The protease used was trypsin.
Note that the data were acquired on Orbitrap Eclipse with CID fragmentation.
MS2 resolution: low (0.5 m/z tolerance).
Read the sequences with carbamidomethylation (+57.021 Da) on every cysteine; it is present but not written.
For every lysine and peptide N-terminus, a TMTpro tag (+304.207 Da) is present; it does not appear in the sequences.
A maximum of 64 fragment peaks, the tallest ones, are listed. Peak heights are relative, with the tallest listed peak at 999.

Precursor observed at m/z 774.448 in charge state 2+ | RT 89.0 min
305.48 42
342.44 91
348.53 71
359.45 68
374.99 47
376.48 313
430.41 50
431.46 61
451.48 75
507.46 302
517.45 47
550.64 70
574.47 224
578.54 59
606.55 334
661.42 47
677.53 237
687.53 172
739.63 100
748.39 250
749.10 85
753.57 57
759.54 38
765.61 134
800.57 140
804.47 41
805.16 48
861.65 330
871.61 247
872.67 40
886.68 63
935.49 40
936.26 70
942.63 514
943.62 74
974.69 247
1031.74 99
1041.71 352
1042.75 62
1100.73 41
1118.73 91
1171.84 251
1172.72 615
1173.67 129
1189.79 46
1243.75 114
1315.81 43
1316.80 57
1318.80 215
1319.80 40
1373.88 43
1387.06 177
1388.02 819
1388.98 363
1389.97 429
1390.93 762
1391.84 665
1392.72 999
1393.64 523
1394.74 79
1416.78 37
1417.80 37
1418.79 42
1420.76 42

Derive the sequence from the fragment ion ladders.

The neutral mass is 1546.881 Da for the 2+ precursor at m/z 774.448.

Reading from the C-terminal end, the y series starts at water plus a proton (19.018):
y? 359.45: +340.43 = residues not identified by this step
y? 430.41: +70.96 = A
y? 517.45: +87.04 = S
y? 574.47: +57.02 = G
y? 687.53: +113.06 = L/I
y? 800.57: +113.04 = L/I
y? 871.61: +71.04 = A
y? 942.63: +71.02 = A
y? 1041.71: +99.08 = V
y? 1172.72: +131.01 = M
Whole peptide (MH+) minus the last y ion: 375.17 = A with the terminal +304.21

We read the b series from the N-terminus, starting from a proton (1.007):
b1 376.48: +375.47 = A with the terminal +304.21
b2 507.46: +130.98 = M
b3 606.55: +99.09 = V
b4 677.53: +70.98 = A
b5 748.39: +70.86 = A
b6 861.65: +113.26 = L/I
b7 974.69: +113.04 = L/I
b8 1031.74: +57.05 = G
b9 1118.73: +86.99 = S
b10 1189.79: +71.06 = A
b12 1373.88: +184.09 = possibly A + L/I, or P + S
From the last b ion to the whole peptide (MH+ - H2O): 156.00 = R

So far the sequence reads AMVAALLGSA{184.09}R, with masses in place of the unread parts. L stands for leucine or isoleucine, which have the same mass.

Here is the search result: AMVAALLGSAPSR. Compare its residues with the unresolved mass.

184.09 Da is PS, whose residues add up to 184.085.
Peptide mass: 1546.883 Da (calculated).

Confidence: confident
Peaks accounted for: 359.45 y3, 430.41 y4, 517.45 y5, 574.47 y6, 687.53 y7, 800.57 y8, 871.61 y9, 942.63 y10, 1041.71 y11, 1172.72 y12, 376.48 b1, 507.46 b2, 606.55 b3, 677.53 b4, 748.39 b5, 861.65 b6, 974.69 b7, 1031.74 b8, 1118.73 b9, 1189.79 b10, 1373.88 b12, 1100.73 b9-H2O, 1171.84 b10-H2O, 578.54 a3, 765.61 precursor-H2O^2+, 872.67 y9 M+1, 943.62 y10 M+1, 1042.75 y11 M+1, 1173.67 y12 M+1